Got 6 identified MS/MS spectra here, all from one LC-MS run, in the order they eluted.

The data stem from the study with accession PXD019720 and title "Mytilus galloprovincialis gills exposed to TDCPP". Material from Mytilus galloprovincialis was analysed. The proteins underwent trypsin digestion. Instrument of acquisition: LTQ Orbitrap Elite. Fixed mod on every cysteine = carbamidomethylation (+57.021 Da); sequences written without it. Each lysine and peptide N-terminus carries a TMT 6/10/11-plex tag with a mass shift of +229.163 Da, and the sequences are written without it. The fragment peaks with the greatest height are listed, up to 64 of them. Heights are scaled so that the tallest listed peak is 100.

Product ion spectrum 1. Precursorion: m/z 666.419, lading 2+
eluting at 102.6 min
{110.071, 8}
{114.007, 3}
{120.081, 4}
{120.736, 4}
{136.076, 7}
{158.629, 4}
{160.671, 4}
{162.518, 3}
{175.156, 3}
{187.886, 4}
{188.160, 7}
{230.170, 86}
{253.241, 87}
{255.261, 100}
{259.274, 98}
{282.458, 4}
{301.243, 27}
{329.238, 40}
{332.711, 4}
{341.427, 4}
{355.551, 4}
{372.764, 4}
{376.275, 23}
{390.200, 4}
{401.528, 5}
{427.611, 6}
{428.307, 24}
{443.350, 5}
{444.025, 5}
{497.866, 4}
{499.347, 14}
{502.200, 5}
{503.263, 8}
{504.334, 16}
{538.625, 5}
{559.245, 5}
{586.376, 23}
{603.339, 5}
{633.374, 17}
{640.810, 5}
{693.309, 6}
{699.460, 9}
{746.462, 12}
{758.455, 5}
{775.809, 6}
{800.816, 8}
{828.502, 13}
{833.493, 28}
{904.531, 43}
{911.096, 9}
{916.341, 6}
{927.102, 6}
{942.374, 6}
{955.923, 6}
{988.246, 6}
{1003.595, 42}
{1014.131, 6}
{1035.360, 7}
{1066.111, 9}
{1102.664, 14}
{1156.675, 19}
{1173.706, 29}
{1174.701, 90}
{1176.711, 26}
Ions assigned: 376.28 y1 +K; 504.33 y2 +Q; 633.37 y3 +E; 746.46 y4 +L; 833.49 y5 +S; 904.53 y6 +A; 1003.60 y7 +V; 329.24 b1 +V; 428.31 b2 +V; 499.35 b3 +A; 586.38 b4 +S; 699.46 b5 +L; 828.50 b6 +E; 301.24 a1; 230.17 intact tag
Interpretation: VVASLEQK (high, 99%)
PTMs: only the fixed ones
Molecular formula: C54[13C]8H108N12[15N]2O17
Calculated monoisotopic mass: 1330.8226 Da
Intensity explained: 38%
Species: Mytilus galloprovincialis
Order taken from the database: none

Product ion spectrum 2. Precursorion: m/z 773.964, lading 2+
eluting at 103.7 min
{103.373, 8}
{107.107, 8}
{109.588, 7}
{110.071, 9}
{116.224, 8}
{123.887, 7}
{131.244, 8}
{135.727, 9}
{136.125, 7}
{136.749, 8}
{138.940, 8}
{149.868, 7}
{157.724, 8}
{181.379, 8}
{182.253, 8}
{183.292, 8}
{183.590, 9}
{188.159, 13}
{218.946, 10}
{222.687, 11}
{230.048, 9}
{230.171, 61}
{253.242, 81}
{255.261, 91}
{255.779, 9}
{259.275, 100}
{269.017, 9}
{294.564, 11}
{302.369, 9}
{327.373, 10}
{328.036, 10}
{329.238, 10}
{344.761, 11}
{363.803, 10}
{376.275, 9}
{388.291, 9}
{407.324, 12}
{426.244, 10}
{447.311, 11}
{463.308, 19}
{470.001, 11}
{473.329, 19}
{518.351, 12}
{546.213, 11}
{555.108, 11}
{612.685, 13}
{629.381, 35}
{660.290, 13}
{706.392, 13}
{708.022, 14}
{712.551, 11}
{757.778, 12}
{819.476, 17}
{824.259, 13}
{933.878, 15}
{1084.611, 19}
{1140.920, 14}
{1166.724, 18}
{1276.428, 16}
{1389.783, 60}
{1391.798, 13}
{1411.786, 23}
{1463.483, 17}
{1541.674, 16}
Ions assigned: 376.28 y1 +K; 463.31 y2 +S; 706.39 y4 +QD; 819.48 y5 +L; 329.24 b1 +V; 629.38 b4 +ATQ; 1084.61 b8; 473.33 a3; 230.17 intact tag
Interpretation: VATQVLQDSK (fairly high, 90%)
PTMs: only the fixed ones
Molecular formula: C62[13C]8H121N15[15N]2O21
Calculated monoisotopic mass: 1545.9132 Da
Intensity explained: 19%
Species: Mytilus galloprovincialis
Order taken from the database: A2-Q4, Q7-D8

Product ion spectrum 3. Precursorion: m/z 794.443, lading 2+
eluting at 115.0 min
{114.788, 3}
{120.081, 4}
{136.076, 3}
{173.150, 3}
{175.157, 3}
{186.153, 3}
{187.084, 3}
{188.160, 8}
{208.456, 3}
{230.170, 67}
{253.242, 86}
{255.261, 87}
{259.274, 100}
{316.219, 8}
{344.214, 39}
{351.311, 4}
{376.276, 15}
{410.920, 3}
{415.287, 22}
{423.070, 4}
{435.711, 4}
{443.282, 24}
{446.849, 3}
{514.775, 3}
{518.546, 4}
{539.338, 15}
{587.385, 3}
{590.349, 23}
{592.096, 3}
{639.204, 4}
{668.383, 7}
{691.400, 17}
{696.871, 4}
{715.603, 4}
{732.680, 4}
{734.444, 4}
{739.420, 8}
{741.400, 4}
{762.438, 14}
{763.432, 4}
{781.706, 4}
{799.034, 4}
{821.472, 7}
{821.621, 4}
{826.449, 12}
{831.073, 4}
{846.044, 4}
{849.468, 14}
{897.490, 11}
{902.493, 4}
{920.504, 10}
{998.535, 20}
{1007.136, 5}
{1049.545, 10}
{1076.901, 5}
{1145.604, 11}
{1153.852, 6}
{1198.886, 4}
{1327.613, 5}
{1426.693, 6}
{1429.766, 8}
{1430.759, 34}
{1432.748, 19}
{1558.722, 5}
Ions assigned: 376.28 y1 +K; 539.34 y2 +Y; 668.38 y3 +E; 739.42 y4 +A; 826.45 y5 +S; 897.49 y6 +A; 998.54 y7 +T; 1145.60 y8 +F; 344.21 b1 +N; 443.28 b2 +V; 590.35 b3 +F; 691.40 b4 +T; 762.44 b5 +A; 849.47 b6 +S; 920.50 b7 +A; 1049.55 b8 +E; 902.49 b7-H2O; 316.22 a1; 415.29 a2; 734.44 a5; 821.47 a6; 120.08 imm F; 136.08 imm Y; 230.17 intact tag
Interpretation: NVFTASAEYK (high, 99%)
PTMs: only the fixed ones
Molecular formula: C67[13C]8H116N14[15N]2O21
Calculated monoisotopic mass: 1586.8710 Da
Intensity explained: 44%
Species: Mytilus galloprovincialis
Order taken from the database: none

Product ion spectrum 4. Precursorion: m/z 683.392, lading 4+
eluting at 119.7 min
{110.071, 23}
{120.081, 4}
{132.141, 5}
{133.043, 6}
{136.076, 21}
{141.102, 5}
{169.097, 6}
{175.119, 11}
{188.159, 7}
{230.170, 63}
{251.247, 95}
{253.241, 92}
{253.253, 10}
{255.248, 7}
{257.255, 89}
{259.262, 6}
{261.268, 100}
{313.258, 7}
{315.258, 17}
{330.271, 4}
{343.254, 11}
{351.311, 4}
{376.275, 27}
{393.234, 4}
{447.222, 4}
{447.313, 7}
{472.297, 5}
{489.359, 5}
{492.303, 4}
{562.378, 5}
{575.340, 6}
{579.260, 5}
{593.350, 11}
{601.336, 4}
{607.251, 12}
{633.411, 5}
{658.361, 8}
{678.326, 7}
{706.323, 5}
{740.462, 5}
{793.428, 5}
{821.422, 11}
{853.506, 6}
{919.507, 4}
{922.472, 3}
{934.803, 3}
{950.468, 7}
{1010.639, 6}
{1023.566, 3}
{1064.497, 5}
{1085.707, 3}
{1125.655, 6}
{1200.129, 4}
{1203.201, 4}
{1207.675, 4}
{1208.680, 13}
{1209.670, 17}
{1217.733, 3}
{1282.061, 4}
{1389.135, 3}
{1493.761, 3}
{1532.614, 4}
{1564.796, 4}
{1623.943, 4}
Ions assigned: 376.28 y1 +K; 1010.64 y4 +YNK; 1125.66 y5 +D; 343.25 b1 +L; 472.30 b2 +E; 601.34 b3 +E; 658.36 b4 +G; 821.42 b5 +Y; 950.47 b6 +E; 315.26 a1; 793.43 a5; 922.47 a6; 136.08 imm Y; 230.17 intact tag
Interpretation: LEEGYENALKDYNKK (fairly high, 90%)
PTMs: only the fixed ones
Molecular formula: C112[13C]16H204N24[15N]4O36
Calculated monoisotopic mass: 2729.5411 Da
Intensity explained: 23%
Order taken from the database: N7-K10, Y12-K14

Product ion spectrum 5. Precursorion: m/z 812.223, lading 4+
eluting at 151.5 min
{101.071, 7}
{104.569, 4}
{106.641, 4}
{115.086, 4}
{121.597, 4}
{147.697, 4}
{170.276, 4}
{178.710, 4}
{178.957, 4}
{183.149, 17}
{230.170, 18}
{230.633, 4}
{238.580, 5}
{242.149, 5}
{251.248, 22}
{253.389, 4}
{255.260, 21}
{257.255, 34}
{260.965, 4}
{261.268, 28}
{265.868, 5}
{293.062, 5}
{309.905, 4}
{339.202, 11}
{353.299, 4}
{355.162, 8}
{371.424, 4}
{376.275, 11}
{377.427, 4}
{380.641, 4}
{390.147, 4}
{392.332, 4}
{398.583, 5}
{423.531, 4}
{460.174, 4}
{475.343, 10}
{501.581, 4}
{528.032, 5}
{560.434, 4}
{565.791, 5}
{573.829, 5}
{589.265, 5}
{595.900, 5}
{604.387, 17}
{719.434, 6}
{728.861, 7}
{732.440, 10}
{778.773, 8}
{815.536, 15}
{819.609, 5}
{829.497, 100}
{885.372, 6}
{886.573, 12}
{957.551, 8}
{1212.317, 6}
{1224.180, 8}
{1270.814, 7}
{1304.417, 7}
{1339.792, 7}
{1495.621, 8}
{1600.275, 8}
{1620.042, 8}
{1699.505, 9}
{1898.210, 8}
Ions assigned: 376.28 y1 +K; 475.34 y2 +V; 604.39 y3 +E; 732.44 y4 +Q; 829.50 y5 +P; 957.55 y6 +Q; 815.54 b3 +IKD; 886.57 b4 +A; 1339.79 b8; 339.20 int PLQ; 355.16 int PQE; 101.07 imm Q; 230.17 intact tag
Interpretation: IKDAPLQDGGVGVEPIQLQPQEVK (fairly high, 90%)
PTMs: only the fixed ones
Molecular formula: C137[13C]12H248N33[15N]3O43
Calculated monoisotopic mass: 3244.8640 Da
Intensity explained: 39%
Species: Mytilus galloprovincialis
Order taken from the database: I1-D3, P5-D8, G9-L18

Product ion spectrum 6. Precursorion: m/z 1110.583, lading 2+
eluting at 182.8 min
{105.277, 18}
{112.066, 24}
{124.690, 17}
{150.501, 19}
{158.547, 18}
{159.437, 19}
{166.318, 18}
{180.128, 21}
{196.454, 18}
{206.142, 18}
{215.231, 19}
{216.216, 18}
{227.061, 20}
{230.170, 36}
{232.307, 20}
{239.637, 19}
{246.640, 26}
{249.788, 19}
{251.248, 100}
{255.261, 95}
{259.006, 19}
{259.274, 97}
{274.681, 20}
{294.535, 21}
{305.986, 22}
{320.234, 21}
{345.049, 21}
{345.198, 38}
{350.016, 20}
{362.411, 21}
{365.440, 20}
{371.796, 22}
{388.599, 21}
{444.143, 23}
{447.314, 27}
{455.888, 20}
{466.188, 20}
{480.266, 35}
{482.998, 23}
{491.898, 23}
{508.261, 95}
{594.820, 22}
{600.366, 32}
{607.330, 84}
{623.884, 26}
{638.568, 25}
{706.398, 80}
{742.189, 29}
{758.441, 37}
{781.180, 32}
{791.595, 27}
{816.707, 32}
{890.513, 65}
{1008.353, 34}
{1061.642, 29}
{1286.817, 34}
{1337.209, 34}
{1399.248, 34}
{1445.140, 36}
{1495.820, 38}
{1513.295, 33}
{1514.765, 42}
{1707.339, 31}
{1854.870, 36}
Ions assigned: 447.31 y2 +AK; 890.51 y7; 1514.77 y13; 345.20 b1 +D; 508.26 b2 +Y; 607.33 b3 +V; 706.40 b4 +V; 480.27 a2; 230.17 intact tag
Interpretation: DYVVAGFFSDGGSELAK (fairly high, 90%)
PTMs: only the fixed ones
Molecular formula: C96[13C]8H156N20[15N]2O31
Calculated monoisotopic mass: 2219.1516 Da
Intensity explained: 24%
Species: Mytilus galloprovincialis
Order taken from the database: A5-D10, G11-L15, A16-K17